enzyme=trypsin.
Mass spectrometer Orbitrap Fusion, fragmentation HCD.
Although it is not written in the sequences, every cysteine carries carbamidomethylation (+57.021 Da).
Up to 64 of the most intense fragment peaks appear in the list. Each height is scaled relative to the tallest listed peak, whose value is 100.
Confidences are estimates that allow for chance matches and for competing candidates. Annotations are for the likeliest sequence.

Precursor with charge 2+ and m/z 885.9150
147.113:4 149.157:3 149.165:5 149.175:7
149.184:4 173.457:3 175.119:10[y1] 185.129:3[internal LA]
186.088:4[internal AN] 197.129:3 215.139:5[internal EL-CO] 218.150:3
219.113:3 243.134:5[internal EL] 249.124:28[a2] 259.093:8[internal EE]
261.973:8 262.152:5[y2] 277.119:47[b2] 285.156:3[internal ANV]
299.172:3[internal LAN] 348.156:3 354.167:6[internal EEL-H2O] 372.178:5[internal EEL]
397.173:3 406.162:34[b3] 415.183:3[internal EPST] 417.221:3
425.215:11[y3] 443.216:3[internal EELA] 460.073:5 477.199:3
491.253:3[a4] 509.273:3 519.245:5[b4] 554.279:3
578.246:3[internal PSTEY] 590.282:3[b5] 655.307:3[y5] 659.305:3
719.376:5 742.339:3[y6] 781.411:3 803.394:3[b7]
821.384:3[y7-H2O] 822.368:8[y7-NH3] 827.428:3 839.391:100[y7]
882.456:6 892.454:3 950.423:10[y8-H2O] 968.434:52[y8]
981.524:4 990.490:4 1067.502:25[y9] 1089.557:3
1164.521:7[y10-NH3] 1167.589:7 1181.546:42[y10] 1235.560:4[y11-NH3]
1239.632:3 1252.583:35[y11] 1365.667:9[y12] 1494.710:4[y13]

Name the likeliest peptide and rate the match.
FEELANVEPSTEYSR
Certainty: confident, 99%